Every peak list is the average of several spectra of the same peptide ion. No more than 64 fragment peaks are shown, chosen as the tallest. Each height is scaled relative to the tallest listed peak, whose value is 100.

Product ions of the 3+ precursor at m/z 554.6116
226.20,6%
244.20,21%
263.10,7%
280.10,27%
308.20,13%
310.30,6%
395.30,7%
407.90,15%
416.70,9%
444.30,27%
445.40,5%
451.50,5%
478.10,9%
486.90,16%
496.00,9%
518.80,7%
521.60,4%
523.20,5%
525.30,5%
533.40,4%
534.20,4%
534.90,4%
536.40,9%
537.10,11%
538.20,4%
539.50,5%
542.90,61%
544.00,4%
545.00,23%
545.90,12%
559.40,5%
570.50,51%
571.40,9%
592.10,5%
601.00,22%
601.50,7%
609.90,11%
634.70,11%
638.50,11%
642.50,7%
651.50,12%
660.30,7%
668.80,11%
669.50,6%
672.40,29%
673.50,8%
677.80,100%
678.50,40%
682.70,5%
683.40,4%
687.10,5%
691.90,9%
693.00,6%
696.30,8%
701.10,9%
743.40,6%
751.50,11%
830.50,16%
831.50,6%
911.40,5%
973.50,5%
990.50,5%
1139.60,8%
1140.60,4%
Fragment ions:
y2: 244.20
y4: 444.30
y5: 559.40
y6: 672.40
y7: 743.40
y8: 830.50
y11: 1139.60
y11++: 570.50
y12++: 634.70
y13++: 677.80
y14++: 751.50
b2: 308.20
b3: 395.30
b4: 523.20
b7++: 416.70
b9: 990.50
b9++: 496.00
b11++: 609.90
b12++: 660.30
y2-H2O: 226.20
b7-H2O++: 407.90
b9-H2O++: 486.90
b11-H2O++: 601.00
b12-H2O++: 651.50
b13-H2O++: 701.10
a2: 280.10
y4 isotope: 445.40
y6 isotope: 673.50
y8 isotope: 831.50
y11 isotope: 1140.60
Putative peptide: C(+57.02)FSKPPDSALDTVPK
How sure: very strong
Modified residues: carbamidomethylation on C1
Calculated mass: 1660.8131 Da
Cleavages seen: 11 of 14
From protein: DNA-directed RNA polymerase I subunit rpa1 (rpa1, P15398)
Location: 1527-1541
Taxon: Schizosaccharomyces pombe

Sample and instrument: Sample organism: Schizosaccharomyces pombe. MS2 fragmentation method: CID. Fragment m/z values are accurate only to about 0.5.